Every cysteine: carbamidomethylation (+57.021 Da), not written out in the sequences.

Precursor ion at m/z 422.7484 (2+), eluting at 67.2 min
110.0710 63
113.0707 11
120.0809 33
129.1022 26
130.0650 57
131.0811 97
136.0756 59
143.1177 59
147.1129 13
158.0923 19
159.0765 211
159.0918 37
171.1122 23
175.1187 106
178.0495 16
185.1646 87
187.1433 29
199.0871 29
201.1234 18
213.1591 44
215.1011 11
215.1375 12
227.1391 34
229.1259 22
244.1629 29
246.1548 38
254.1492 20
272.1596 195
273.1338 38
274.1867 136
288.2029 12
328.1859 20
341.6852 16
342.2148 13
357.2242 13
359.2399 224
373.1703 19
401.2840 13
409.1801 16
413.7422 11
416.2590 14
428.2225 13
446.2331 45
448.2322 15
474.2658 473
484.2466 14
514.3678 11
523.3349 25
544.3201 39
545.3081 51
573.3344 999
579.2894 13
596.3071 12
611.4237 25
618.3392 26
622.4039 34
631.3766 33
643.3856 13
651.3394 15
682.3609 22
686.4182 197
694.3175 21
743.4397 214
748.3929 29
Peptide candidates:
1. TGIVDLAR | very strong, 99%
PTMs: none | Chemical formula: C36H65N11O12 | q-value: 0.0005 | Protein match: Bifunctional purine biosynthesis protein PurH (purH, Q1MA35) | Position in protein: 27-34
Interpreted peaks:
- 131.0811: a2
- 143.1177: int GI-CO
- 158.0923: y1-NH3
- 159.0765: b2
- 171.1122: int GI
- 175.1187: y1
- 185.1646: int IV-CO
- 213.1591: int IV
- 215.1011: int VD
- 229.1259: y2-NH3
- 244.1629: a3
- 246.1548: y2
- 254.1492: b3-H2O
- 272.1596: b3
- 328.1859: int IVD
- 342.2148: y3-NH3
- 359.2399: y3
- 413.7422: precursor-H2O++
- 474.2658: y4
- 573.3344: y5
- 686.4182: y6
- 743.4397: y7
Likely also present: GRVPIVVGAGALR (3+, m/z 422.27): y2 288.2029, y4 416.2590, b5 523.3349, y6 544.3201, b6 622.4039, y7 643.3856

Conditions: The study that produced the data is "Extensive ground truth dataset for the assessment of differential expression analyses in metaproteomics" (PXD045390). Digest: trypsin. Which instrument and fragmentation? Orbitrap Exploris 480 and HCD.